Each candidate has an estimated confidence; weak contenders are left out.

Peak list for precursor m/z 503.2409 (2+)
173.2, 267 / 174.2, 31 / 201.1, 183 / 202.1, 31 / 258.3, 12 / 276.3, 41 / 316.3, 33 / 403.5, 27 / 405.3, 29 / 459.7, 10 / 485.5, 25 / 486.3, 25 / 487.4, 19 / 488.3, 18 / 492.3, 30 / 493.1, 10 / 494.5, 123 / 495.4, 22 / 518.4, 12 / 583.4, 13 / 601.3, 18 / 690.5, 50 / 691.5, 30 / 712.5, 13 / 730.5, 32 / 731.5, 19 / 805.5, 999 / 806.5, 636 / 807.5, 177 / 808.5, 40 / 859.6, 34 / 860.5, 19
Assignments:
a2 173.2
b2 201.1
y2 276.3
b3 316.3
y6^2 403.5
y3 405.3
precursor-H2O^2 494.5
b5-H2O 583.4
y5 690.5
b6-H2O 712.5
b6 730.5
b6 isotope 731.5
y6 805.5
y6 isotope 806.5
b7 859.6
b7 isotope 860.5
Candidate sequences:
#1 SIDD[Carbamidomethyl]LEEK [90%]
Mods: carbamidomethylation on D4 | Elemental formula: C41H68N10O19 | Error: +1.0 ppm | Matched intensity: 83% | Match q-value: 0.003 | Order not shown by the fragments: S1-I2, D4-L5

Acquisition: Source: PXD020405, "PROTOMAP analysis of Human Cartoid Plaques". This sample is of Homo sapiens origin. Conditions of this sample: material: carotid atherosclerotic plaque tissue; clinical group: carotid atherosclerosis; method: SDS-PAGE in-gel tryptic digest, label-free LC-MS/MS; fraction: gel band 14. The sample was digested using trypsin. For these spectra the fragmentation method was CID. Expect fragment mass errors of up to 0.5 m/z.